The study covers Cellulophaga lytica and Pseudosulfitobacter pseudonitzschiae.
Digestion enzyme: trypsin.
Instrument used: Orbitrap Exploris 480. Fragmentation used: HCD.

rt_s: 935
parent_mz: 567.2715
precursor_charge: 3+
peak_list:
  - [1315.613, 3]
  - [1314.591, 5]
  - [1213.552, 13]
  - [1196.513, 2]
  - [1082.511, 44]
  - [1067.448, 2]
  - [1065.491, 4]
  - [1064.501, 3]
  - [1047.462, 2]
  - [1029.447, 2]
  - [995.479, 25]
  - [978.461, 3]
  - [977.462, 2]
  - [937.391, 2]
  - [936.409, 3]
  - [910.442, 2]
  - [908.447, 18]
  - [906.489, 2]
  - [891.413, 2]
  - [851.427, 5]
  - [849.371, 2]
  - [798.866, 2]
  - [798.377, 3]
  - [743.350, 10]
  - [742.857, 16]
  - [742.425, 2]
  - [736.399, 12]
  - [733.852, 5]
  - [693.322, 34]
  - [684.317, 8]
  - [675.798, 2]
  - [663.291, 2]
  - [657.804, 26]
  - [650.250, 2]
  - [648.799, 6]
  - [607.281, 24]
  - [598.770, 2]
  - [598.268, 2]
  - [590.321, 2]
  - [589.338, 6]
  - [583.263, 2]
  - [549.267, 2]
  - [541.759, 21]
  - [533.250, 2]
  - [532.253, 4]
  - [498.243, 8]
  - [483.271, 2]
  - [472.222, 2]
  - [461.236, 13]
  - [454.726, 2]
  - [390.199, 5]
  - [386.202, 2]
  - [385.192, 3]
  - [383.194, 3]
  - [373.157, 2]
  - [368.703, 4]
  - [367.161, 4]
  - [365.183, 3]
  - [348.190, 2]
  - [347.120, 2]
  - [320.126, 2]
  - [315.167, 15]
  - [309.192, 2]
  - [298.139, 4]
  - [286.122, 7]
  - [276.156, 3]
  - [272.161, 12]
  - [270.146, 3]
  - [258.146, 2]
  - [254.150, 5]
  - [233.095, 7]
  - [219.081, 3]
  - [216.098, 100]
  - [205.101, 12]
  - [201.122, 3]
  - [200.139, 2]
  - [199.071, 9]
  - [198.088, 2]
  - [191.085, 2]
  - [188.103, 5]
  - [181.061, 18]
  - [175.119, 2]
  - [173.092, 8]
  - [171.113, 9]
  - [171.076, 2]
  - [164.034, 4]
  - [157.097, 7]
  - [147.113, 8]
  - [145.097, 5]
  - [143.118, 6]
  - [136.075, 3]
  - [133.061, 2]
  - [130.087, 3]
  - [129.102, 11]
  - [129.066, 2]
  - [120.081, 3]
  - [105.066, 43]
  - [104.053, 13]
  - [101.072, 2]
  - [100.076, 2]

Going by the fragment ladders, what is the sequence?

The precursor has m/z 567.2715 and charge 3+, which gives a neutral mass of 1698.793 Da.

y ladder, read from the C-terminal end, beginning with water plus a proton (19.018):
y1 147.113: +128.095 = K
y2 276.156: +129.043 = E
y3 390.199: +114.043 = N
y4 461.236: +71.037 = A
y6 736.399: +275.163 = a gap consistent with F + K
y7 851.427: +115.028 = D
y8 908.447: +57.020 = G
y9 995.479: +87.032 = S
y10 1082.511: +87.032 = S
y11 1213.552: +131.041 = M
y12 1314.591: +101.039 = T
Remainder from the last y ion to MH+: 385.21 = an unresolved gap

Start at 1.007 (a proton) and follow the b series from the N-terminus:
b2 216.098: +215.091 = a gap consistent with N + T, or Q + S
b3 315.167: +99.069 = V
b4 386.202: +71.035 = A
b 849.371: +463.169 = an unresolved gap

Putting the steps together: [gap 215.091]VATMSSGD[gap 275.163]ANEK. This is not a full sequence.

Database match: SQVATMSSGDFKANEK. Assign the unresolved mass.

The gap of 215.091 is SQ, calculated 215.091.
The gap of 275.163 is FK, calculated 275.163.
Its calculated mass is 1698.788 Da, and the precursor gives 1698.793.

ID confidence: confident
What each peak is:
m/z 147.113: y1 +K
m/z 276.156: y2 +E
m/z 390.199: y3 +N
m/z 461.236: y4 +A
m/z 736.399: y6 +FK
m/z 368.703: y6(2+)
m/z 851.427: y7 +D
m/z 908.447: y8 +G
m/z 454.726: y8(2+)
m/z 995.479: y9 +S
m/z 498.243: y9(2+)
m/z 1082.511: y10 +S
m/z 541.759: y10(2+)
m/z 1213.552: y11 +M
m/z 607.281: y11(2+)
m/z 1314.591: y12 +T
m/z 657.804: y12(2+)
m/z 693.322: y13(2+) +A
m/z 742.857: y14(2+) +V
m/z 216.098: b2 +SQ
m/z 315.167: b3 +V
m/z 386.202: b4 +A
m/z 849.371: b9
m/z 129.102: y1-18
m/z 130.087: y1-17
m/z 258.146: y2-18
m/z 891.413: y8-17
m/z 977.462: y9-18
m/z 978.461: y9-17
m/z 1064.501: y10-18
m/z 1065.491: y10-17
m/z 533.250: y10-17(2+)
m/z 598.770: y11-17(2+)
m/z 648.799: y12-18(2+)
m/z 684.317: y13-18(2+)
m/z 733.852: y14-18(2+)
m/z 798.377: y15-17(2+)
m/z 198.088: b2-18
m/z 199.071: b2-17
m/z 298.139: b3-17
m/z 188.103: a2
m/z 143.118: internal VA-28
m/z 145.097: internal AT-28
m/z 171.113: internal VA
m/z 173.092: internal AT
m/z 191.085: internal MS-28
m/z 200.139: internal KA
m/z 205.101: internal TM-28
m/z 219.081: internal MS
m/z 233.095: internal TM
m/z 254.150: internal VAT-18
m/z 272.161: internal VAT
m/z 320.126: internal TMS
m/z 347.120: internal SSGD
m/z 101.072: immonium Q
m/z 104.053: immonium M
m/z 120.081: immonium F